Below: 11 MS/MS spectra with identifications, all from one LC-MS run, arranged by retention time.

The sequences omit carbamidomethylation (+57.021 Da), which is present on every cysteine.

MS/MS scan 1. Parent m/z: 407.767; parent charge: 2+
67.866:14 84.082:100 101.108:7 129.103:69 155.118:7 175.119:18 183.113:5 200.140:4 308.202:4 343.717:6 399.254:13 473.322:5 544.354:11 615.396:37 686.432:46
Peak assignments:
- Imm-K-NH3, 84.082
- a1, 101.108
- y1, 175.119
- b2-NH3, 183.113
- b2, 200.140
- y6++, 308.202
- y7++, 343.717
- parent-NH3++, 399.254
- y4, 473.322
- y5, 544.354
- y6, 615.396
- y7, 686.432
Top hit: KAAAAVKR
Chance of being right: 0.99
Other contenders: none found
Formula: C35H67N13O9

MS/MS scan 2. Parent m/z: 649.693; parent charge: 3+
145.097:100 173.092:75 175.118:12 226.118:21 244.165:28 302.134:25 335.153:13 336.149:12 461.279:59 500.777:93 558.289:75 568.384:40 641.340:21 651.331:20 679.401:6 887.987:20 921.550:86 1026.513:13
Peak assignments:
- a2, 145.097
- b2, 173.092
- internal PQ, 226.118
- y2, 244.165
- b3, 302.134
- y8++, 461.279
- b6, 558.289
- y5, 568.384
- y17++, 887.987
- y8, 921.550
- b11, 1026.513
Top hit: TAEAGKPAQATPQQPVKPK
Chance of being right: 0.90
Other contenders: none found
Formula: C85H143N25O27

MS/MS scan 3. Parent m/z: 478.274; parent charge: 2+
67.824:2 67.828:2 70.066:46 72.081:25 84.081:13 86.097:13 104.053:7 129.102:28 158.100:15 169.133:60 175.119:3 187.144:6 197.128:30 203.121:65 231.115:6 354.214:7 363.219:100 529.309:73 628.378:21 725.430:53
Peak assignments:
- Imm-P, 70.066
- Imm-V, 72.081
- Imm-M, 104.053
- internal VP-CO, 169.133
- y1, 175.119
- internal VP, 197.128
- a2, 203.121
- b2, 231.115
- y3-NH3, 354.214
- y7++, 363.219
- y5, 529.309
- y6, 628.378
- y7, 725.430
Top hit: MVPVGTPVR
Chance of being right: 0.99
Other contenders: none found
Formula: C42H74N12O11S

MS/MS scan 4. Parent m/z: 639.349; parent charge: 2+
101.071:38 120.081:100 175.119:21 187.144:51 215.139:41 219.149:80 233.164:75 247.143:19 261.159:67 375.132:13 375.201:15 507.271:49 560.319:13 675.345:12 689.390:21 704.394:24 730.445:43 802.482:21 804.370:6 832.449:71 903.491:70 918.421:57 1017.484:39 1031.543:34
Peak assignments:
- Imm-Q, 101.071
- Imm-F, 120.081
- y1, 175.119
- a2, 219.149
- b2, 247.143
- b3, 375.201
- y10-H2O++, 507.271
- y6, 704.394
- y8, 832.449
- y9, 903.491
- y10, 1031.543
Top hit: FVQAGASSLLER
Chance of being right: 0.90
Other contenders: none found
Formula: C56H92N16O18

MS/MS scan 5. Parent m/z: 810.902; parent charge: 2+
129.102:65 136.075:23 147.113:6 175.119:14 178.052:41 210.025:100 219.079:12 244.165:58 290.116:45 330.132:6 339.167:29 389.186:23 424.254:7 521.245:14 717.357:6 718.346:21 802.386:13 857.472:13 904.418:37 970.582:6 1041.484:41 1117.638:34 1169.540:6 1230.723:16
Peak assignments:
- y1, 175.119
- b3, 339.167
- y9++, 521.245
- y7, 718.346
- parent-NH3++, 802.386
- y8, 904.418
- y9, 1041.484
- y10, 1169.540
Top hit: [-17.0265]-QLNIQHWNTAEGAR
Chance of being right: 0.90
Other contenders: none found
Formula: C70H105N23O22

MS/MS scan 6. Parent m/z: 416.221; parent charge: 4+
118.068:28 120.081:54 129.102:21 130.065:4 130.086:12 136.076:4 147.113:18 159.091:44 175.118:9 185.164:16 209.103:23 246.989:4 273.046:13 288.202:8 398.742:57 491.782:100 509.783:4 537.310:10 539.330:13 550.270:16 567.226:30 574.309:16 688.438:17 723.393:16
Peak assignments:
- Imm-W, 159.091
- y1, 175.118
- b2, 209.103
- y7++, 398.742
- y8++, 491.782
- y5, 539.330
- b5, 567.226
Top hit: HAWGDIWTRPGLPR
Chance of being right: 0.90
Other contenders: none found
Formula: C77H112N24O18

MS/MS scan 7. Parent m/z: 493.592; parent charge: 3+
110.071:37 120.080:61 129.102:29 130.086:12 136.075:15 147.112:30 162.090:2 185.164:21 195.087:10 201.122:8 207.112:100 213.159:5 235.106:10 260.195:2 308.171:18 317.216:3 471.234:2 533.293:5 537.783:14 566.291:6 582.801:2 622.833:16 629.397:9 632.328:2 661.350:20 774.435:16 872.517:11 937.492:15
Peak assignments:
- Imm-H, 110.071
- Imm-F, 120.080
- y1-H2O, 129.102
- y1-NH3, 130.086
- Imm-Y, 136.075
- y1, 147.112
- internal GH, 195.087
- a2, 207.112
- b2, 235.106
- y2, 260.195
- internal LGH, 308.171
- y3, 317.216
- internal LGHY, 471.234
- y5, 533.293
- y10++, 537.783
- y11++, 566.291
- y12++, 622.833
- y7, 661.350
- y8, 774.435
- y9, 937.492
Top hit: SFLGHYIGASEGLK
Chance of being right: 0.99
Other contenders: none found
Formula: C68H103N17O20

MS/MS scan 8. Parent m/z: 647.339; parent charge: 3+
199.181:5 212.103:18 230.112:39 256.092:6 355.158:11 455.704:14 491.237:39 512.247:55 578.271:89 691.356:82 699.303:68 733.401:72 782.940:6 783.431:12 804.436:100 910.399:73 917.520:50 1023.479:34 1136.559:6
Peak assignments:
- internal PN, 212.103
- b8++, 455.704
- y4, 491.237
- b9++, 512.247
- y5, 578.271
- y6, 691.356
- b6, 699.303
- y7, 804.436
- b8, 910.399
- y8, 917.520
- b9, 1023.479
- b10, 1136.559
Top hit: TRDPNDPNIILLSGMQR
Chance of being right: 0.90
Other contenders: none found
Formula: C81H138N26O27S

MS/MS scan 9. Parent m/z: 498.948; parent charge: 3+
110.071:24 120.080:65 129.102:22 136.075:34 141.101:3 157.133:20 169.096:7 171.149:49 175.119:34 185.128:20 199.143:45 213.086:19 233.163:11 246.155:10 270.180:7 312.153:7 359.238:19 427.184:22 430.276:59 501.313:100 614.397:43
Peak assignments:
- internal AP-CO, 141.101
- internal LA-CO, 157.133
- internal AP, 169.096
- a2, 171.149
- y1, 175.119
- internal LA, 185.128
- b2, 199.143
- internal PD, 213.086
- y2, 246.155
- b3, 270.180
- internal PDV, 312.153
- y3, 359.238
- internal PDVD, 427.184
- y4, 430.276
- y5, 501.313
- y6, 614.397
Top hit: VVAPDVDGQLAALAR
Chance of being right: 0.99
Other contenders: none found
Formula: C65H111N19O21

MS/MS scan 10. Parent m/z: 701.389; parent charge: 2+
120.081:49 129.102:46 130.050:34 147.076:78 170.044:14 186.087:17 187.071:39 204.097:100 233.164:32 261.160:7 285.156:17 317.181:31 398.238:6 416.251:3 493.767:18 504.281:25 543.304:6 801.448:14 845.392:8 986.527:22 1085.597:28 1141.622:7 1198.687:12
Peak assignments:
- Imm-F, 120.081
- y1-NH3, 130.050
- y1, 147.076
- y2-H2O, 186.087
- y2-NH3, 187.071
- y2, 204.097
- a2, 233.164
- b2, 261.160
- internal GQV, 285.156
- y3, 317.181
- y4-H2O, 398.238
- y4, 416.251
- b9++, 493.767
- b4, 504.281
- b10++, 543.304
- b7, 801.448
- b9, 986.527
- b10, 1085.597
- y11, 1141.622
- b11, 1198.687
Top hit: LFKDPSIGQVLGQ
Chance of being right: 0.99
Other contenders: none found
Formula: C64H104N16O19

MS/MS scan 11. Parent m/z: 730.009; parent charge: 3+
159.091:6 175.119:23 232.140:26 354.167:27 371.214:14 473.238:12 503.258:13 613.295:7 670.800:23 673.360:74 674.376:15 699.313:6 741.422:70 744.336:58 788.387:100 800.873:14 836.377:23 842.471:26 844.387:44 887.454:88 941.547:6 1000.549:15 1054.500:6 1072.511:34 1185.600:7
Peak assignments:
- y1, 175.119
- y2, 232.140
- b3, 354.167
- y11++, 613.295
- y12++, 670.800
- y7, 699.313
- y13++, 744.336
- y14++, 800.873
- y8, 836.377
- y15++, 844.387
Top hit: [-17.0265]-QLEFSLFDFELHASHGDGR
Chance of being right: 0.99
Other contenders: none found
Formula: C99H138N26O31

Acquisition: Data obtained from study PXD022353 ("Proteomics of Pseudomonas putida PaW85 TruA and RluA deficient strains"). The sample comes from Pseudomonas putida KT2440. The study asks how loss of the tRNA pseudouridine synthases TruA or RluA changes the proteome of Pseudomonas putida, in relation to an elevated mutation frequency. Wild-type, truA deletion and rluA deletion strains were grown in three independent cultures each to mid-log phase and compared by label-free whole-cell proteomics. Recorded for this sample: strain: PaW85 (KT2440 isogenic); material: whole cells; genotype: rluA deletion; medium: M9 glucose + casamino acids; time: mid-log phase. Protease: trypsin. Recorded on LTQ Orbitrap XL.